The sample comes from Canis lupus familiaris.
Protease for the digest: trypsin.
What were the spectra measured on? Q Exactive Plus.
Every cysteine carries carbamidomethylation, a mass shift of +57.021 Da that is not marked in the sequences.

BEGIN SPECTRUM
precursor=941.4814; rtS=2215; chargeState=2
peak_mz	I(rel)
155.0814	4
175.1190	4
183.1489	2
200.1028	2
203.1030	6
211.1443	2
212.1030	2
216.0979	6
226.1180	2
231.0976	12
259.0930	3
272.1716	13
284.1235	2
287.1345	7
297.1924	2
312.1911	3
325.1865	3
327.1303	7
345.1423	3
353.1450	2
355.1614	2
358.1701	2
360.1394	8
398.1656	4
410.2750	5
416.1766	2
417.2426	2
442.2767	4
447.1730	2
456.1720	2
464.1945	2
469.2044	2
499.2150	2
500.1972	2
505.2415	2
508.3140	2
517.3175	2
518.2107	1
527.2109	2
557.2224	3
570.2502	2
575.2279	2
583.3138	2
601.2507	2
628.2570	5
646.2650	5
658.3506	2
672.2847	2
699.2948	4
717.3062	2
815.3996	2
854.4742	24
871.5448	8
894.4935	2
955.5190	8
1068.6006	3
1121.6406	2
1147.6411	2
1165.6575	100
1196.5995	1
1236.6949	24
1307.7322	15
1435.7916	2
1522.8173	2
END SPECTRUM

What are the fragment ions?
175.1190 y1 +R
272.1716 y2 +P
442.2767 y4 +AV
658.3506 y6 +SE
854.4742 y8 +PV
955.5190 y9 +T
1068.6006 y10 +L
1165.6575 y11 +P
1236.6949 y12 +A
1307.7322 y13 +A
1435.7916 y14 +Q
1522.8173 y15 +S
231.0976 b2 +TE
360.1394 b3 +E
447.1730 b4 +S
575.2279 b5 +Q
646.2650 b6 +A
717.3062 b7 +A
1147.6411 y11-H2O
557.2224 b5-H2O
628.2570 b6-H2O
699.2948 b7-H2O
203.1030 a2
183.1489 PL-CO internal
200.1028 QA internal
211.1443 PL internal
216.0979 SQ internal
259.0930 EE internal
287.1345 SQA internal
312.1911 PLT internal
327.1303 ESQ-H2O internal
345.1423 ESQ internal
358.1701 SQAA internal
416.1766 ESQA internal
508.3140 PLTPV internal

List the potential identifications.
TEESQAAPLTPVSEAVPR
Certainty: secure, 99%
Next best: none close

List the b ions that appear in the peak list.
b2, b3, b4, b5, b6 and b7.

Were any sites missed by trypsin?
Count: 0.